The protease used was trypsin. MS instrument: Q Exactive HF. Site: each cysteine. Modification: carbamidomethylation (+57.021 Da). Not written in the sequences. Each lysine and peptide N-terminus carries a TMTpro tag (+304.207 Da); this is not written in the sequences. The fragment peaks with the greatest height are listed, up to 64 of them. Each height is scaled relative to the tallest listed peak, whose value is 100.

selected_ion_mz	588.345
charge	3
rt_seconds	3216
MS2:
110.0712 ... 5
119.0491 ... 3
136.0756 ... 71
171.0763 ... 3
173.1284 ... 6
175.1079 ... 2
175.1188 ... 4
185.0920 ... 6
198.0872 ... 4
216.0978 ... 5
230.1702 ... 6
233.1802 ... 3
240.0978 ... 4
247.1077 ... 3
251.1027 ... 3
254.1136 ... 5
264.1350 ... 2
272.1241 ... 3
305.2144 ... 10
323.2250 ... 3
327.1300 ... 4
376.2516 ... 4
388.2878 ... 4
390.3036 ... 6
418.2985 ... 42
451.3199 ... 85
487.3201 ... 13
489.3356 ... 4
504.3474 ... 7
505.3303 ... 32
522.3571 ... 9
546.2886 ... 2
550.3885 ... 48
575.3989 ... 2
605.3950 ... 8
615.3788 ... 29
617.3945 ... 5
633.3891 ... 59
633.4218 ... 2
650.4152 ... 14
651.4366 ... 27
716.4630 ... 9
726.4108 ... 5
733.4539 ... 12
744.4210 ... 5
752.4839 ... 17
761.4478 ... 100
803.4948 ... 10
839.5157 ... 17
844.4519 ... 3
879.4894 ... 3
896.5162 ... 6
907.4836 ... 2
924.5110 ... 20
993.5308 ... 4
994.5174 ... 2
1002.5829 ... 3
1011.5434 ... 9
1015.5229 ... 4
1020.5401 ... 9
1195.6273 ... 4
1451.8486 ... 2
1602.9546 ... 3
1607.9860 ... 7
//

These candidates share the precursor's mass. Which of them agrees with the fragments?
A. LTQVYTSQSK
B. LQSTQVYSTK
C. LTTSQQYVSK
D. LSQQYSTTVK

LSQQYSTTVK, candidate D. Matching b and y ions: 2 for A, 3 for B, 2 for C and 12 for D.

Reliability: 99%
Fragment assignments: 451.3199: y1 +K, 550.3885: y2 +V, 651.4366: y3 +T, 752.4839: y4 +T, 839.5157: y5 +S, 1002.5829: y6 +Y, 418.2985: b1 +L, 505.3303: b2 +S, 633.3891: b3 +Q, 761.4478: b4 +Q, 924.5110: b5 +Y, 1011.5434: b6 +S, 633.4218: y3-H2O, 487.3201: b2-H2O, 615.3788: b3-H2O, 744.4210: b4-NH3, 907.4836: b5-NH3, 993.5308: b6-H2O, 994.5174: b6-NH3, 1195.6273: b8-H2O, 390.3036: a1, 605.3950: a3, 733.4539: a4, 896.5162: a5, 198.0872: int. SQ-H2O, 216.0978: int. SQ, 251.1027: int. YS, 136.0756: imm(Y), 305.2144: whole tag